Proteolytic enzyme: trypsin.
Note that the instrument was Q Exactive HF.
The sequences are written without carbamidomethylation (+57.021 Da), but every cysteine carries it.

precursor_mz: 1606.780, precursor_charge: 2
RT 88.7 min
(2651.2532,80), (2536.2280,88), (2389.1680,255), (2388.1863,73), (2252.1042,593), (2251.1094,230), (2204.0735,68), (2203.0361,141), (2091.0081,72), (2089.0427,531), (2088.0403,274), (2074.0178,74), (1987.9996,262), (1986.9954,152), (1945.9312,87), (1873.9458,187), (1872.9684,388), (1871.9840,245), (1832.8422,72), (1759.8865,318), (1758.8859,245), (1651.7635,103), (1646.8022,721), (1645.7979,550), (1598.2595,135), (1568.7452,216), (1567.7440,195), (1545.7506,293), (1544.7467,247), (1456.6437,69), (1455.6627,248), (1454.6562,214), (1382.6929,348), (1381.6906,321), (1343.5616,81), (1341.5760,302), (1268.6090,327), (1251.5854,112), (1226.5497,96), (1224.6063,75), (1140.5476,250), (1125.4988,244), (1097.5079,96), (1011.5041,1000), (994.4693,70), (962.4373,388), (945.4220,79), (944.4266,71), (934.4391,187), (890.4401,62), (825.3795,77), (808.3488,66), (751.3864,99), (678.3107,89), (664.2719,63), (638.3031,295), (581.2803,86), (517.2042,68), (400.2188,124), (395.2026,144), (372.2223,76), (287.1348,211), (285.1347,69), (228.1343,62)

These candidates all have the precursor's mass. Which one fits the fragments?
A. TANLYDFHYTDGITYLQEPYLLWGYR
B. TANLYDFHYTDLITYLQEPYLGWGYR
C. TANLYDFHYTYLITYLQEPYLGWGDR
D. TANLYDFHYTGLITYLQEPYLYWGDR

TANLYDFHYTDLITYLQEPYLGWGYR (B). Totals of matched b and y ions: 15 for A, 26 for B, 11 for C and 11 for D.

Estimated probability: 0.99
Peak identities:
395.2026 → y3
581.2803 → y4
638.3031 → y5
751.3864 → y6
1011.5041 → y8
1140.5476 → y9
1268.6090 → y10
1381.6906 → y11
1544.7467 → y12
1645.7979 → y13
1758.8859 → y14
1871.9840 → y15
1986.9954 → y16
2088.0403 → y17
2251.1094 → y18
2388.1863 → y19
287.1348 → b3
400.2188 → b4
678.3107 → b6
825.3795 → b7
962.4373 → b8
1125.4988 → b9
1226.5497 → b10
1341.5760 → b11
1454.6562 → b12
1567.7440 → b13
994.4693 → y8-17
1251.5854 → y10-17
808.3488 → b7-17
944.4266 → b8-18
1651.7635 → b14-17
372.2223 → a4
934.4391 → a8
1097.5079 → a9
1598.2595 → p-17(2+)
228.1343 → internal NL
285.1347 → internal FH
517.2042 → internal HYTD
945.4220 → b8-18 iso1
1382.6929 → y11 iso1
1455.6627 → b12 iso1
1545.7506 → y12 iso1
1568.7452 → b13 iso1
1646.8022 → y13 iso1
1759.8865 → y14 iso1
1987.9996 → y16 iso1
2089.0427 → y17 iso1
2252.1042 → y18 iso1